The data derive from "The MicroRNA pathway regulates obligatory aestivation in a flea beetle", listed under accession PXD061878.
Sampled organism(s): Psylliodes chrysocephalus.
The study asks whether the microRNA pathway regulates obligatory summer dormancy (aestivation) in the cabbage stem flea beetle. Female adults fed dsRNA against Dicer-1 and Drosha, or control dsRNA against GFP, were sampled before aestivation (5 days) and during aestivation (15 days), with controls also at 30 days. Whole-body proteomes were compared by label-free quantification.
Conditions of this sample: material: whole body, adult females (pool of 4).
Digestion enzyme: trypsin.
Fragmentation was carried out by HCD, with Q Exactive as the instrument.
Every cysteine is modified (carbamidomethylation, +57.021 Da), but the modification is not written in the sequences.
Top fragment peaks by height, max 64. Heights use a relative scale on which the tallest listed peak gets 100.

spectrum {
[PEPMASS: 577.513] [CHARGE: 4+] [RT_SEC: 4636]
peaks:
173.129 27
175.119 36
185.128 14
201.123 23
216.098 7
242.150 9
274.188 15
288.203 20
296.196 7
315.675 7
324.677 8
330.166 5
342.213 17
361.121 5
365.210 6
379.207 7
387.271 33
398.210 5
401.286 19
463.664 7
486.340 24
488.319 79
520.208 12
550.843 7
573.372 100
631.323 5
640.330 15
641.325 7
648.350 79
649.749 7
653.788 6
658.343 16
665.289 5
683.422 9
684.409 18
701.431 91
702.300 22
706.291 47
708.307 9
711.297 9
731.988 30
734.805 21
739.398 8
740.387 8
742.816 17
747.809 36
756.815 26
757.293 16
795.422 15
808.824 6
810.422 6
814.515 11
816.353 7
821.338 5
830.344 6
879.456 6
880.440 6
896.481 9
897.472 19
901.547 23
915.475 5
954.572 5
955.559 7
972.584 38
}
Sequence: IAECVEAIDIGSDTFCSLIR + a calcium ion in place of two protons (+37.947 Da) (site open) (confidence 90%)
Protein match: Uncharacterized protein (PSYICH_LOCUS2493, A0A9P0CHA6); Taxon: Psylliodes chrysocephalus
Annotation: y1 175.119 | y2 288.203 | y3 401.286 | y4 488.319 | y5 648.350 | y5^2 324.677 | y6 795.422 | y6^2 398.210 | y7 896.481 | y12^2 711.297 | b2 185.128 | b6 702.300 | y5-NH3 631.323 | y5-H2O^2 315.675